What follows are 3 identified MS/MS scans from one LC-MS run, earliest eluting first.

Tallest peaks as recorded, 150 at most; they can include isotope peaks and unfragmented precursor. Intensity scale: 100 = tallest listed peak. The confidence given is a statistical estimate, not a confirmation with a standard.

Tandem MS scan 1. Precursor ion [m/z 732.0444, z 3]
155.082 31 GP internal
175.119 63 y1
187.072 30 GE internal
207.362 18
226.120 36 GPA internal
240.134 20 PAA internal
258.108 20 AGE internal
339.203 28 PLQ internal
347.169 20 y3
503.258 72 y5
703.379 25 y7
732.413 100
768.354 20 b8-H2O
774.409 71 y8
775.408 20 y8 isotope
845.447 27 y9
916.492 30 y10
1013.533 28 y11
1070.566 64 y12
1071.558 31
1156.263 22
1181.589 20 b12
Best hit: EAAGEVQTPLQGPAAASLGVGDR 90%
Residues whose order the peaks leave open: E1-Q11, S17-L18, G19-V20, G21-D22

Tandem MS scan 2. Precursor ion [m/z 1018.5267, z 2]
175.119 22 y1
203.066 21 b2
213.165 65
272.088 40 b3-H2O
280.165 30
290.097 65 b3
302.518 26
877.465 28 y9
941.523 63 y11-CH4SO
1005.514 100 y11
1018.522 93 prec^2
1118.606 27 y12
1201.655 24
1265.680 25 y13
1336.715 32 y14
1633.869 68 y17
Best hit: SDSLPSLAFLGAGSM(ox)GGAILR 90%
Residues whose order the peaks leave open: S1-D2, P5-L7, G11-A12, G13-L20

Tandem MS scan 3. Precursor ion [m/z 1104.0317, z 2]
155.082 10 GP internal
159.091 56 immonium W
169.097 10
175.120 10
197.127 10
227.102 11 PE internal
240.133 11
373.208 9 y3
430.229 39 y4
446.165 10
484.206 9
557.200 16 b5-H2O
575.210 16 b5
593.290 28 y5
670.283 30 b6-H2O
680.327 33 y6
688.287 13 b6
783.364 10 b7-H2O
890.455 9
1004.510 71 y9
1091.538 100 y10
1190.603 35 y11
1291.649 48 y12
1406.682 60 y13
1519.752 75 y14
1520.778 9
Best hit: GDDWTILDTVSPNLSYGPEK 99%
Residues whose order the peaks leave open: G1-T5, P12-L14, P18-K20

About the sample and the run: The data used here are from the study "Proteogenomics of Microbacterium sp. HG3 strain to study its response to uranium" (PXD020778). Sample source (organism): Microbacterium sp. The study examines the proteome of Microbacterium sp. HG3 exposed to 10 µM uranyl nitrate compared with unexposed control cultures. Samples were taken 30 min, 4 h and 24 h after exposure, and spectra were searched against a protein database derived from the strain's complete genome. Sample details: strain: HG3. Proteolysis was carried out with trypsin. Instrument of acquisition: Q Exactive HF.